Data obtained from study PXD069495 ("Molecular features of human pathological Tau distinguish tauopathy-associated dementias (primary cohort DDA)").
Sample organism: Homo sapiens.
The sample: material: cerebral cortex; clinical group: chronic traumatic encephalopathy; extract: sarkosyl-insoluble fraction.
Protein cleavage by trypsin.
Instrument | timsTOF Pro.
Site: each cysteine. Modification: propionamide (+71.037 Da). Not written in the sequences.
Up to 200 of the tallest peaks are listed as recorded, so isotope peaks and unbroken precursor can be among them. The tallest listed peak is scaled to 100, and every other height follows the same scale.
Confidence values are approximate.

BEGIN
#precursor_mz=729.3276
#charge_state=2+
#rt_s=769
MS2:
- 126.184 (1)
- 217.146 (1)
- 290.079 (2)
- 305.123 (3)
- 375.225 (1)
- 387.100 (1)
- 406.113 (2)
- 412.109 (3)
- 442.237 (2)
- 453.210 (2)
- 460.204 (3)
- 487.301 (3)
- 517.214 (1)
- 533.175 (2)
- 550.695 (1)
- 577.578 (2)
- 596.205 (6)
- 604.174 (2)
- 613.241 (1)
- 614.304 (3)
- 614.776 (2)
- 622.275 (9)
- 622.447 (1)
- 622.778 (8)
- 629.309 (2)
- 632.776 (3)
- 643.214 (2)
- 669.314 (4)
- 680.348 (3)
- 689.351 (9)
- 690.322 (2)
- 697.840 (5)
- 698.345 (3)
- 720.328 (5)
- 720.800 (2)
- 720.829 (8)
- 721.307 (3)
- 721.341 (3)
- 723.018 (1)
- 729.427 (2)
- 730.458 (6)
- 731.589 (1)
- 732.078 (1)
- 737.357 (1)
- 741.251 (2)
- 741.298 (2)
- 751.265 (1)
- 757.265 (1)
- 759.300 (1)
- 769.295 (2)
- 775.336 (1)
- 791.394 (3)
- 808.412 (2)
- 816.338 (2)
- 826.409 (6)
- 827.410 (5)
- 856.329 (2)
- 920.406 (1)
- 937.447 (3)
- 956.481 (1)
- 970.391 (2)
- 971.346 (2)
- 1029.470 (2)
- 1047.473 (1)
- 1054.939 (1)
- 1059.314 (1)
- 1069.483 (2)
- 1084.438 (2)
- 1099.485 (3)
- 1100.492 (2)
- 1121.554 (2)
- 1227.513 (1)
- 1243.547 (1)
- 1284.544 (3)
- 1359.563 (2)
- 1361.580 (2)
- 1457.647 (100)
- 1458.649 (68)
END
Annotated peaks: y(4) at 487.301; y(10)²⁺ at 622.275; y(10)²⁺+i at 622.778; y(6) at 689.351; prec-H2O²⁺ at 720.328; prec-NH3²⁺ at 720.800; prec-H2O²⁺+i at 720.829; prec-NH3²⁺+i at 721.307; a(6) at 741.298; b(6)-H2O at 751.265; b(6) at 769.295; y(7)-H2O at 808.412; y(7) at 826.409; y(7)+i at 827.410; b(7) at 856.329; y(8)-NH3 at 937.447; b(8) at 971.346; y(9) at 1069.483; b(9) at 1084.438; y(10) at 1243.547
Rank 1: VDCDQHSDIAQR - secure
Modifications: only the fixed ones
Calculated mass: 1456.6365 Da
Error: +2.8 ppm
Cleavages seen: 7 of 11
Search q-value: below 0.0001
Protein match: Endoplasmic reticulum resident protein 44 (ERP44, Q9BS26)
Residues: 90-101
Observed mass: 1456.641 Da